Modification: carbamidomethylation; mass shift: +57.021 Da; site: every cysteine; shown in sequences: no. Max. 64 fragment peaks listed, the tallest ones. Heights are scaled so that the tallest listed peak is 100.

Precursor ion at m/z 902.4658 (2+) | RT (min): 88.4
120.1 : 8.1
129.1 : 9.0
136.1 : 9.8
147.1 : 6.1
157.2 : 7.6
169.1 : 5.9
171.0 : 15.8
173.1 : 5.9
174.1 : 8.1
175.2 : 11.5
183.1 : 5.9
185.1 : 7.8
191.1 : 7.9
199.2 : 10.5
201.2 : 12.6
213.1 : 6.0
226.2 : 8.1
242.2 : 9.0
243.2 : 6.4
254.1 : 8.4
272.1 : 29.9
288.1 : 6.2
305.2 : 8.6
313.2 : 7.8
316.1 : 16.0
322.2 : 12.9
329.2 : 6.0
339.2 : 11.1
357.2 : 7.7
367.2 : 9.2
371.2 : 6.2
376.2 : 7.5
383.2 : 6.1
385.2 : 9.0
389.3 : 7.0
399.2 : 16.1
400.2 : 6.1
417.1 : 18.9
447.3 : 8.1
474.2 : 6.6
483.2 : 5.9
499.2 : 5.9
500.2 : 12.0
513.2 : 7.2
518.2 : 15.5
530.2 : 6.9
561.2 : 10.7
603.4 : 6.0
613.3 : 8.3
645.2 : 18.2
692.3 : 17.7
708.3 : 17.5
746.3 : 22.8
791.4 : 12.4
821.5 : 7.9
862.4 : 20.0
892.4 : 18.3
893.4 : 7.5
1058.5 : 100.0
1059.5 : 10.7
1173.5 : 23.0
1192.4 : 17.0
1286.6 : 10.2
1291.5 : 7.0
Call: TPW(diox)TLDPVAVGALEFR
Reliability: 85%
Modifications: dioxidation on W3
Monoisotopic mass: 1802.9203 Da
Matched intensity: 50%
Residues the ladder does not order: T1-P2, P7-V8, G11-E14
What each peak is:
  175.2 y1
  322.2 y2
  692.3 y6
  791.4 y7
  862.4 y8
  1058.5 y10
  1173.5 y11
  1286.6 y12
  199.2 b2
  417.1 b3
  518.2 b4
  746.3 b6
  157.2 y1-H2O
  305.2 y2-NH3
  399.2 b3-H2O
  500.2 b4-H2O
  613.3 b5-H2O
  171.0 a2
  389.3 a3
  603.4 a5
  120.1 immonium F
  400.2 b3-H2O iso1
  1059.5 y10 iso1

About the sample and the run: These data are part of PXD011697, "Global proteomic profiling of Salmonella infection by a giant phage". Taxon: Salmonella phage SPN3US. Sample conditions: material: cells; medium: M9CA medium with glucose. Enzyme: trypsin. Which instrument? Orbitrap Fusion Lumos. The fragment scans are low resolution (about ±0.5 m/z).